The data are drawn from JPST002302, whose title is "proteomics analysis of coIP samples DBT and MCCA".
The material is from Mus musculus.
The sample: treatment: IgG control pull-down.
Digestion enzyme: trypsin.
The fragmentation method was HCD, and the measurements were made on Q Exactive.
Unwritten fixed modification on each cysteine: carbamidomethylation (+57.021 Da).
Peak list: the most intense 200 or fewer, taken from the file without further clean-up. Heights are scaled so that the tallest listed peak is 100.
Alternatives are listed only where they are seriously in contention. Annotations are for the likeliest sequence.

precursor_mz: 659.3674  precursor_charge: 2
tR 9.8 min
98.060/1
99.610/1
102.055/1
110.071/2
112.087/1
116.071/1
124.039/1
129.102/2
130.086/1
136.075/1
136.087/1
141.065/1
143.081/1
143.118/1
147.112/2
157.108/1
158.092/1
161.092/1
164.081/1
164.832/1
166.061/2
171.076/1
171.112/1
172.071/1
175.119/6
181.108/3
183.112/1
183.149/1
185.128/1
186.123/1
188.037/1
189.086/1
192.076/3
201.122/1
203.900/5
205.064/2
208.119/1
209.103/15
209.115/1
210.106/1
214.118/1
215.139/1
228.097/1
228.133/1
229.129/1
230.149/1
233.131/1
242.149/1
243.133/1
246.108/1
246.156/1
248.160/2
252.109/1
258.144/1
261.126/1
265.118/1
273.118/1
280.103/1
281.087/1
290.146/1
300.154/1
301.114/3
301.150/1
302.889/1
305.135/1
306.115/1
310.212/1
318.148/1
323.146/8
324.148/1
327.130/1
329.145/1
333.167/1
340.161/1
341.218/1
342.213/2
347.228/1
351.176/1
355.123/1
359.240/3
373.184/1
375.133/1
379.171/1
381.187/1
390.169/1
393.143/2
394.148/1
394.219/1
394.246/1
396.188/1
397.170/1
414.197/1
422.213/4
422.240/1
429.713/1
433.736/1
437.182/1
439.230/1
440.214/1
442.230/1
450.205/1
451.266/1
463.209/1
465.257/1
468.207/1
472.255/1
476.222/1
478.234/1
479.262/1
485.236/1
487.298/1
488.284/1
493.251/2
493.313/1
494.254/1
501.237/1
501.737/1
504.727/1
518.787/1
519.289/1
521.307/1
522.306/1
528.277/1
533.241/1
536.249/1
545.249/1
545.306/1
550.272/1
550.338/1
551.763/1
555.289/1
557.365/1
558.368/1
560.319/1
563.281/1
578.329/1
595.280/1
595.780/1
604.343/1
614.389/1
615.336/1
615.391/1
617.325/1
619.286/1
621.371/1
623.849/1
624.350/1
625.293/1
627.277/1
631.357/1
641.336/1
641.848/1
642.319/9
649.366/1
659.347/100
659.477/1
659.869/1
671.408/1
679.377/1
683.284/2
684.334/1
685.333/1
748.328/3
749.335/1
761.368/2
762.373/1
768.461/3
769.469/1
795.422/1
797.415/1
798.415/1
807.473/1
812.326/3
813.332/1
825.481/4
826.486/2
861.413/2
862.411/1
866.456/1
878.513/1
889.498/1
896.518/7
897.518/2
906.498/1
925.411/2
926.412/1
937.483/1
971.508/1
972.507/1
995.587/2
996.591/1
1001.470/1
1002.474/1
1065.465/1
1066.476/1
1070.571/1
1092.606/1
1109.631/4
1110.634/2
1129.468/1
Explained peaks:
| m/z | ion |
|---|---|
| 147.11 | y1 +K |
| 248.16 | y2 +T |
| 347.23 | y3 +V |
| 557.37 | y5 +PI |
| 614.39 | y6 +G |
| 671.41 | y7 +G |
| 768.46 | y8 +P |
| 825.48 | y9 +G |
| 896.52 | y10 +A |
| 995.59 | y11 +V |
| 1109.63 | y12 +N |
| 623.85 | y13^2 +H |
| 209.10 | b2 +AH |
| 323.15 | b3 +N |
| 422.21 | b4 +V |
| 493.25 | b5 +A |
| 550.27 | b6 +G |
| 761.37 | b9 +PGG |
| 381.19 | b9^2 |
| 429.71 | b10^2 +P |
| 971.51 | b11 +I |
| 1070.57 | b12 +V |
| 129.10 | y1-H2O |
| 130.09 | y1-NH3 |
| 230.15 | y2-H2O |
| 807.47 | y9-H2O |
| 878.51 | y10-H2O |
| 1092.61 | y12-NH3 |
| 615.34 | y13-NH3^2 |
| 305.14 | b3-H2O |
| 476.22 | b5-NH3 |
| 533.24 | b6-NH3 |
| 181.11 | a2 |
| 394.22 | a4 |
| 465.26 | a5 |
| 143.12 | internal-VA-CO |
| 171.11 | internal-VA |
| 183.11 | internal-VT-H2O |
| 186.12 | internal-NV-CO |
| 201.12 | internal-VT |
| 214.12 | internal-NV |
| 228.13 | internal-VAG |
| 252.11 | internal-HN |
| 310.21 | internal-PIV |
| 351.18 | internal-HNV |
| 422.24 | internal-PGGPI |
| 521.31 | internal-PGGPIV |
| 110.07 | Imm-H |
| 210.11 | b2 iso1 |
| 324.15 | b3 iso1 |
| 494.25 | b5 iso1 |
| 558.37 | y5 iso1 |
| 615.39 | y6 iso1 |
| 624.35 | y13^2 iso1 |
| 762.37 | b9 iso1 |
| 769.47 | y8 iso1 |
| 826.49 | y9 iso1 |
| 897.52 | y10 iso1 |
| 972.51 | b11 iso1 |
| 996.59 | y11 iso1 |
| 1110.63 | y12 iso1 |
Leading candidate: AHNVAGPGGPIVTK (prob. 99%)
Backbone bonds with an ion: 13 of 13
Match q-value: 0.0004
Protein: Myosin-binding protein C, cardiac-type (Mybpc3, O70468)
Location: 942-955
Precursor neutral mass: 1316.720 Da
Order taken from the database: none